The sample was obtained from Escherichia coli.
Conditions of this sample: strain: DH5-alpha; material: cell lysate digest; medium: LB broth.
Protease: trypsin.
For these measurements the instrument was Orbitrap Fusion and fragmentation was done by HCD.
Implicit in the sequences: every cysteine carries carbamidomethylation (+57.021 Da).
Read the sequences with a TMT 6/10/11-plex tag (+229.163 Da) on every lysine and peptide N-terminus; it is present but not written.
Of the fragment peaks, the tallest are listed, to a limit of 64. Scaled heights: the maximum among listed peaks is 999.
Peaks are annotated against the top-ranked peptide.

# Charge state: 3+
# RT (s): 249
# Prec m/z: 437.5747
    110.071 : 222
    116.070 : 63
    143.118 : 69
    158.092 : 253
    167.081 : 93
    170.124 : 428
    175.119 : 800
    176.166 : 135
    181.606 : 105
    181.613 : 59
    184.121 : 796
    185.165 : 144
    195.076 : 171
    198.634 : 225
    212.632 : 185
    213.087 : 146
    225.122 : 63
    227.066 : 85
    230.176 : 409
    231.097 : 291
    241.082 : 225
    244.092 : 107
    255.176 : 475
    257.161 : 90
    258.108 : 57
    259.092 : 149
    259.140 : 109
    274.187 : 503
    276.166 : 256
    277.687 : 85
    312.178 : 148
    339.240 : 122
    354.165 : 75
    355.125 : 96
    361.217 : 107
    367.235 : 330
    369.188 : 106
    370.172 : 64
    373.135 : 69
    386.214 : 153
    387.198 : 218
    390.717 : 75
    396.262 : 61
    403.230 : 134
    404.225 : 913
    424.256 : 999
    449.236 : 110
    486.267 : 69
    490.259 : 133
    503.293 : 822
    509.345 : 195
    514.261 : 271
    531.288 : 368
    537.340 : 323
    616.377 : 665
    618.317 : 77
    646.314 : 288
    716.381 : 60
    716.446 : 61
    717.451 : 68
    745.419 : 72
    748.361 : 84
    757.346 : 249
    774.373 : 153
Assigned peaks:
  175.119 y1
  274.187 y2
  403.230 y3
  531.288 y4
  646.314 y5
  774.373 y6
  367.235 b1
  184.121 b1(2+)
  424.256 b2
  212.632 b2(2+)
  537.340 b3
  390.717 b5(2+)
  158.092 y1-NH3
  257.161 y2-NH3
  514.261 y4-NH3
  757.346 y6-NH3
  339.240 a1
  396.262 a2
  509.345 a3
  244.092 int. QD
  258.108 int. QE
  355.125 int. DQE-H2O
  373.135 int. DQE
  110.071 imm. H
Best match: HGLQDQEVR
Confidence: 0.99
Modifications: only the fixed ones
Share of listed intensity explained: 46%
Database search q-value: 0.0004
Order taken from the database: none